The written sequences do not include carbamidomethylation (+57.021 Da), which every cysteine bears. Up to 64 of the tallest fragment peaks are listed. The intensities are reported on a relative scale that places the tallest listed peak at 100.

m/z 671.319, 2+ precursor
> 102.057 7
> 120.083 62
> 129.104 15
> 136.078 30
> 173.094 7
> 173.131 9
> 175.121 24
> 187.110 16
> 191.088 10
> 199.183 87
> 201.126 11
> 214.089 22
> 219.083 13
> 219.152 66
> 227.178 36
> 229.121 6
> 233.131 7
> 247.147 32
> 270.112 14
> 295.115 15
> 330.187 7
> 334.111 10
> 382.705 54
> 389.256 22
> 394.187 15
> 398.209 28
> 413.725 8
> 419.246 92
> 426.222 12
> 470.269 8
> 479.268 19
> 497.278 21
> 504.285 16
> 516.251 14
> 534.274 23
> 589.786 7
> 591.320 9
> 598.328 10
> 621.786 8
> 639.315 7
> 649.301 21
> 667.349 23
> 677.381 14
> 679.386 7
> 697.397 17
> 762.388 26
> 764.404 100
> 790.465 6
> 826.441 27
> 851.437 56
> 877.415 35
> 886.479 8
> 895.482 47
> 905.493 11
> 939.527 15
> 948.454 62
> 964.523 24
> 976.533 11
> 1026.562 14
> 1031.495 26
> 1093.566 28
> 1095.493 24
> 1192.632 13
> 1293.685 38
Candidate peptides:
#1 VFM[+15.9949]ADLDDPFR (prob. 0.99)
Elemental formula: C60H88N14O19S | Explained intensity: 36% | Observed mass: 1340.623 Da
Peak assignments:
> 102.057 7 unassigned
> 120.083 62 immonium F
> 129.104 15 unassigned
> 136.078 30 unassigned
> 173.094 7 unassigned
> 173.131 9 unassigned
> 175.121 24 y1
> 187.110 16 unassigned
> 191.088 10 unassigned
> 199.183 87 unassigned
> 201.126 11 unassigned
> 214.089 22 unassigned
> 219.083 13 unassigned
> 219.152 66 a2
> 227.178 36 unassigned
> 229.121 6 unassigned
> 233.131 7 unassigned
> 247.147 32 b2
> 270.112 14 unassigned
> 295.115 15 unassigned
> 330.187 7 b3-CH4SO
> 334.111 10 internal M[+15.9949]AD
> 382.705 54 unassigned
> 389.256 22 unassigned
> 394.187 15 b3
> 398.209 28 unassigned
> 413.725 8 unassigned
> 419.246 92 y3
> 426.222 12 unassigned
> 470.269 8 unassigned
> 479.268 19 unassigned
> 497.278 21 unassigned
> 504.285 16 unassigned
> 516.251 14 b5-CH4SO
> 534.274 23 y4
> 589.786 7 y10-CH4SO(2+)
> 591.320 9 unassigned
> 598.328 10 unassigned
> 621.786 8 y10(2+)
> 639.315 7 unassigned
> 649.301 21 y5
> 667.349 23 unassigned
> 677.381 14 unassigned
> 679.386 7 unassigned
> 697.397 17 unassigned
> 762.388 26 y6
> 764.404 100 unassigned
> 790.465 6 unassigned
> 826.441 27 unassigned
> 851.437 56 unassigned
> 877.415 35 y7
> 886.479 8 unassigned
> 895.482 47 unassigned
> 905.493 11 unassigned
> 939.527 15 unassigned
> 948.454 62 y8
> 964.523 24 unassigned
> 976.533 11 unassigned
> 1026.562 14 unassigned
> 1031.495 26 y9-CH4SO
> 1093.566 28 unassigned
> 1095.493 24 y9
> 1192.632 13 unassigned
> 1293.685 38 unassigned

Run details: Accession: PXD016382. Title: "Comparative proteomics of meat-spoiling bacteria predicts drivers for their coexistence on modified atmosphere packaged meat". Conditions of this sample: material: bacterial cells; medium: meat simulation medium; time: exponential growth phase. Protease used: trypsin. The peptide ions were fragmented by HCD; the mass spectrometer was Q Exactive HF-X.